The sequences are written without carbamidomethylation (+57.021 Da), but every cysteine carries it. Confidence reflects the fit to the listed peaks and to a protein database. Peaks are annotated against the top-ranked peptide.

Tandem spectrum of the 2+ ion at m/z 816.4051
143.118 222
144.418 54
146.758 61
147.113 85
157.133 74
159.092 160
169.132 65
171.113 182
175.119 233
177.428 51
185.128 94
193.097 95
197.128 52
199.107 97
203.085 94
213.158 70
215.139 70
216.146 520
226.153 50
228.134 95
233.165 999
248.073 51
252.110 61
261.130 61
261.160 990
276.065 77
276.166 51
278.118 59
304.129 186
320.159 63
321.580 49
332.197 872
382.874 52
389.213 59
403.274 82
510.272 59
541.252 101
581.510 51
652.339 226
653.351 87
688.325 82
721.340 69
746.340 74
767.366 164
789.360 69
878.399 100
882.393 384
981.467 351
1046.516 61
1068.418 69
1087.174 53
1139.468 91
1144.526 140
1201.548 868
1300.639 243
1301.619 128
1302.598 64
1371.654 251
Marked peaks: 175.119 -> y1 +R; 276.166 -> y2 +T; 652.339 -> y5 +TQF; 767.366 -> y6 +D; 882.393 -> y7 +D; 981.467 -> y8 +V; 1144.526 -> y9 +Y; 1201.548 -> y10 +G; 1371.654 -> y12 +AV; 261.160 -> b2 +FI; 332.197 -> b3 +A; 233.165 -> a2; 143.118 -> internal AV-CO; 157.133 -> internal IA-CO; 171.113 -> internal AV; 185.128 -> internal IA; 228.134 -> internal AVG; 320.159 -> internal VGY
Possible sequences:
1) FIAVGYVDDTQFTR (very strong)
Formula: C75H110N18O23
Calculated monoisotopic mass: 1630.7991 Da
Backbone bonds with an ion: 10 of 13
Precursor neutral mass: 1630.796 Da
Stretches of unproven order: F1-I2, T10-F12

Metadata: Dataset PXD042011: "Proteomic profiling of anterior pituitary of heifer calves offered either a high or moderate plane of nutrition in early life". Sample origin: Bos taurus. Conditions of this sample: material: anterior pituitary; time: 21 weeks of age. enzyme=trypsin. Fragmentation was carried out by HCD, with Q Exactive HF as the instrument.